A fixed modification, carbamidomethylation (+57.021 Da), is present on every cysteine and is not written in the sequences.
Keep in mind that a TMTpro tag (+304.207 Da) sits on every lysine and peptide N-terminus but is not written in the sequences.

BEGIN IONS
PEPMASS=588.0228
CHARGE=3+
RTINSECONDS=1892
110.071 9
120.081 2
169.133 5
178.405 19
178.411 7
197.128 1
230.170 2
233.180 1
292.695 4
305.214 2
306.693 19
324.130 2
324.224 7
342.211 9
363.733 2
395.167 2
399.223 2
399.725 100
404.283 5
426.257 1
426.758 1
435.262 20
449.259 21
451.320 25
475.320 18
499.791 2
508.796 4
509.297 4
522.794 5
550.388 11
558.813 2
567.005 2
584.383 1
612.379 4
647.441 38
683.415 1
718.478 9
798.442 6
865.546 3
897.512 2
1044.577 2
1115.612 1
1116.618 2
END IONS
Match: VAHADVFAPVK (secure)
Molecular formula: C70[13C]14H134N16[15N]4O20; Theoretical neutral mass: 1761.0434 Da; Precursor error: +1.8 ppm; Precursor neutral mass: 1761.047 Da; Order taken from the database: none
Matched peaks: {"b5^2+": 399.725, "y3": 647.441, "y1": 451.320, "b6^2+": 449.259, "b3^2+": 306.693, "b2": 475.320, "y2": 550.388, "y4": 718.478, "b4^2+": 342.211, "imm(H)": 110.071, "y3^2+": 324.224, "b5": 798.442, "b1": 404.283, "b7^2+": 522.794, "PV-CO internal": 169.133, "b3": 612.379, "y5": 865.546, "b6": 897.512, "imm(F)": 120.081, "cleaved tag": 305.214, "HAD internal": 324.130, "b7": 1044.577, "AHAD internal": 395.167, "b8 13C": 1116.618, "a3": 584.383, "b8": 1115.612, "PV internal": 197.128, "b4": 683.415}

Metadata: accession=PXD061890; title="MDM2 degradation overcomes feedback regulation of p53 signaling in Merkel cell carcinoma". Biological source: Homo sapiens. Proteolytic enzyme: trypsin. Recorded with HCD fragmentation (instrument: Orbitrap Fusion Lumos).